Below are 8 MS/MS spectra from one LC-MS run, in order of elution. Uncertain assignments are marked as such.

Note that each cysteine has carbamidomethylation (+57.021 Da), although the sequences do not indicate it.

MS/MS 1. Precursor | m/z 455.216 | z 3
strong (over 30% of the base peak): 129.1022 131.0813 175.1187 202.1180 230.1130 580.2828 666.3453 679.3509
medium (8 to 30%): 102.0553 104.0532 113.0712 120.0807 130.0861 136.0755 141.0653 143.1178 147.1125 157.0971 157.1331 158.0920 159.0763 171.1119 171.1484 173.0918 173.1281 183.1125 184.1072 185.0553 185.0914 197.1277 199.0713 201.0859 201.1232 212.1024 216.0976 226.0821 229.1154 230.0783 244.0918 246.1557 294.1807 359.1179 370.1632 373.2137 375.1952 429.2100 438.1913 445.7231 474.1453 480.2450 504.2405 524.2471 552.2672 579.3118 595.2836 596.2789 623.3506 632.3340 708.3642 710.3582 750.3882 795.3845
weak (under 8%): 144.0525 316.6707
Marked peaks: no ion series assigned
Likeliest peptide: no reliable match

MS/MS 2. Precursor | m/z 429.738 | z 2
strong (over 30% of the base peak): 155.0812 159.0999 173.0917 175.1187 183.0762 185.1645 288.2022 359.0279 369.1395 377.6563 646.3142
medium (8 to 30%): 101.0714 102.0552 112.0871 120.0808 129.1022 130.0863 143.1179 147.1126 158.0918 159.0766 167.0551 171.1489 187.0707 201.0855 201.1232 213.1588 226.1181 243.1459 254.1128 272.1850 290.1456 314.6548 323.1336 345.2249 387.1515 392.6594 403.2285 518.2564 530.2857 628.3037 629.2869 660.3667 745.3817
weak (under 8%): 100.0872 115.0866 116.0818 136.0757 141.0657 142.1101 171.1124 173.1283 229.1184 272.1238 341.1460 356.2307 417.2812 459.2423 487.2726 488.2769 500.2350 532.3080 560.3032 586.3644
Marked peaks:
* 101.0714 = imm(Q)
* 112.0871 = imm(R-NH3)
* 158.0918 = y1-NH3
* 175.1187 = y1
* 185.1645 = a2
* 213.1588 = b2
* 290.1456 = y2
* 314.6548 = y5-H2O^2
* 403.2285 = y3
* 518.2564 = y4
* 628.3037 = y5-H2O
* 629.2869 = y5-NH3
* 646.3142 = y5
* 745.3817 = y6
Likeliest peptide: LVQDLDR [very high, 98%]

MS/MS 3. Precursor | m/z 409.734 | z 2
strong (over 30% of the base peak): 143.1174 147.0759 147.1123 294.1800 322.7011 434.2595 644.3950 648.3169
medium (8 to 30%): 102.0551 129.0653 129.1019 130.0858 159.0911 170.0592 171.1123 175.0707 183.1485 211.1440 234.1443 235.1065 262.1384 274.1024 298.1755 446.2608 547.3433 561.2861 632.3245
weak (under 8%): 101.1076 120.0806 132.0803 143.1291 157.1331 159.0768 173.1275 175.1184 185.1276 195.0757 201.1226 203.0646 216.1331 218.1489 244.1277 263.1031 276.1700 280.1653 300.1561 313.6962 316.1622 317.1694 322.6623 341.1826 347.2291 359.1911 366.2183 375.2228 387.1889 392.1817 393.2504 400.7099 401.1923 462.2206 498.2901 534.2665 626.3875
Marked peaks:
* 101.1076 = imm(K)
* 129.1019 = y1-H2O
* 130.0858 = y1-NH3
* 147.0759 = a2
* 147.1123 = y1
* 175.0707 = b2
* 216.1331 = y2-H2O
* 234.1443 = y2
* 244.1277 = a3
* 280.1653 = internal SPI-H2O
* 298.1755 = internal SPI
* 313.6962 = y6-H2O^2
* 322.7011 = y6^2
* 347.2291 = y3
* 366.2183 = y7^2
* 434.2595 = y4
* 498.2901 = internal PISLS
* 547.3433 = y5
* 626.3875 = y6-H2O
* 644.3950 = y6
Likeliest peptide: SSPISLSK [very high, 99%]

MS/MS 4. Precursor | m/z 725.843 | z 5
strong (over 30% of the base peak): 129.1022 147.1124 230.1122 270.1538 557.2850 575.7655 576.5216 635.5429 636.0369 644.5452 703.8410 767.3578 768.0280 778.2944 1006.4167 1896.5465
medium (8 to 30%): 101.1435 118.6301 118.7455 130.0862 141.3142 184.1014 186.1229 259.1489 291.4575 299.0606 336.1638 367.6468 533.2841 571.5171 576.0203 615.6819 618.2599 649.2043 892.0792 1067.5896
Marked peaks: no ion series assigned
Likeliest peptide: no peptide assigned

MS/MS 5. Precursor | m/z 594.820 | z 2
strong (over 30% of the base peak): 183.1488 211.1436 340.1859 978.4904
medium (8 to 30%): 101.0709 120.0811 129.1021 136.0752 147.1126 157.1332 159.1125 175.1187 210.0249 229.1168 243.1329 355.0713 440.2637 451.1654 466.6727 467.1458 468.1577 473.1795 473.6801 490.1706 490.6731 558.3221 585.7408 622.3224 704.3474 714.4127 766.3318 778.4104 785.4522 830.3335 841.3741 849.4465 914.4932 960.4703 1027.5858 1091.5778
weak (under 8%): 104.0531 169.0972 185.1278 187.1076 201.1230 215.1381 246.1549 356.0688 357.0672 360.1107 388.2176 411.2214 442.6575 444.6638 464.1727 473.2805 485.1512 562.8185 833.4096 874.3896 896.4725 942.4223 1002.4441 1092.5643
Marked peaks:
* 101.0709 = imm(Q)
* 136.0752 = imm(Y)
* 175.1187 = y1
* 183.1488 = a2
* 211.1436 = b2
* 246.1549 = y2
* 340.1859 = b3
* 411.2214 = b4
* 778.4104 = y7
* 849.4465 = y8
* 960.4703 = y9-H2O
* 978.4904 = y9
Likeliest peptide: LPEAVAQAYAR [low, 40%]; alternatively anything else [low, 60%]

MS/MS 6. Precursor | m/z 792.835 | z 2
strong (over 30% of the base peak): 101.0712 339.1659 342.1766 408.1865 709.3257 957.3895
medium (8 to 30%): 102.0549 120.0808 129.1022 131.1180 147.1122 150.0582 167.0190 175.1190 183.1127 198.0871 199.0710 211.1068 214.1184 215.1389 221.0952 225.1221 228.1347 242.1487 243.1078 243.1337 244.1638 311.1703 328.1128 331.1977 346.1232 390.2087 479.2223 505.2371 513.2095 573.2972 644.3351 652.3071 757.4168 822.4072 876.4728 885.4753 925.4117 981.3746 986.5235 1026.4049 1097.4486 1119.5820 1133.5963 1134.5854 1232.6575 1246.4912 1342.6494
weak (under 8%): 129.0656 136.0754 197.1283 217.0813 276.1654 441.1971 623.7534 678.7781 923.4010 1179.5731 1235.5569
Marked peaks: no ion series assigned
Likeliest peptide: not identified

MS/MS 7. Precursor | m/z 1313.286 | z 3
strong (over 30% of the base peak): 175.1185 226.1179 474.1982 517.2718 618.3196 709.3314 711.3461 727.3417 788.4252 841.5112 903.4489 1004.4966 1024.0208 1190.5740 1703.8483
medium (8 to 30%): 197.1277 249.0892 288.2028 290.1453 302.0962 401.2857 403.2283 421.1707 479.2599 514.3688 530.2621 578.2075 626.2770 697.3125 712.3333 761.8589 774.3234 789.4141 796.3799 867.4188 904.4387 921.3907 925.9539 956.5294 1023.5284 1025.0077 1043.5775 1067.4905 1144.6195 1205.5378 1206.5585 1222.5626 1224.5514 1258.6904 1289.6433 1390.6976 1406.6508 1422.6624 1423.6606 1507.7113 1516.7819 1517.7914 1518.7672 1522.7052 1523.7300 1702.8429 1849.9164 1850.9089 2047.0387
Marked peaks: no ion series assigned
Likeliest peptide: no peptide assigned

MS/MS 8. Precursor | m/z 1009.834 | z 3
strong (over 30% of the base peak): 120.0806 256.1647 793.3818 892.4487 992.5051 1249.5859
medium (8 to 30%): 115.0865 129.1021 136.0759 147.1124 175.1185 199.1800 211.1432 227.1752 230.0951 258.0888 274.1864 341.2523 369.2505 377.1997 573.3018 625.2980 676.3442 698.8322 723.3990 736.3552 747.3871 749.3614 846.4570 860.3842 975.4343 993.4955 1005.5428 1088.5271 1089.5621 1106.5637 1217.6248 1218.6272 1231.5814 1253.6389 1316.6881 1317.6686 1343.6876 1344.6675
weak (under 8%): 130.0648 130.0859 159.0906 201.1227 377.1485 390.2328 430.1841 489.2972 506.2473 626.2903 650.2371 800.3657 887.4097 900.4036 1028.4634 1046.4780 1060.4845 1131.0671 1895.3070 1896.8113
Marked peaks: no ion series assigned
Likeliest peptide: unassigned

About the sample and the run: In terms of species, the sample is from Marchantia polymorpha. Proteolytic enzyme: trypsin. Fragmentation by HCD; spectra measured on Q Exactive Plus.